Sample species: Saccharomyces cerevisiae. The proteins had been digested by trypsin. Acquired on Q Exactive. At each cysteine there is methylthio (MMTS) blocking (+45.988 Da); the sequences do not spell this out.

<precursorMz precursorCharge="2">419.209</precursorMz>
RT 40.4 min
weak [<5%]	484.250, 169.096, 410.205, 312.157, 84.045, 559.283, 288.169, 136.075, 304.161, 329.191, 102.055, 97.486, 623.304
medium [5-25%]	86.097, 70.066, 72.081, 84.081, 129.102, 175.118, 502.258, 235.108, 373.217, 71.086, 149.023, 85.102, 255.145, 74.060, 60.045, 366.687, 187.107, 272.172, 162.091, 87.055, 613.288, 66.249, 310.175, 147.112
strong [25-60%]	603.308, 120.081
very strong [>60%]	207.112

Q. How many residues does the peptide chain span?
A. Its length is 7 residues.

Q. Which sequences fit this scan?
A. SFTETPR (firm)

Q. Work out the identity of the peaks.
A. 60.045 a1+, 70.066 P immonium, 74.060 T immonium, 84.045 E-H2O immonium, 102.055 E immonium, 120.081 F immonium, 175.118 y1+, 207.112 a2+, 235.108 b2+, 255.145 y2-NH3+, 272.172 y2+, 366.687 y6-H2O++, 373.217 y3+, 410.205 p-H2O++, 484.250 y4-H2O+, 502.258 y4+, 603.308 y5+

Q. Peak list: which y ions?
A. y1, y2, y3, y4 and y5.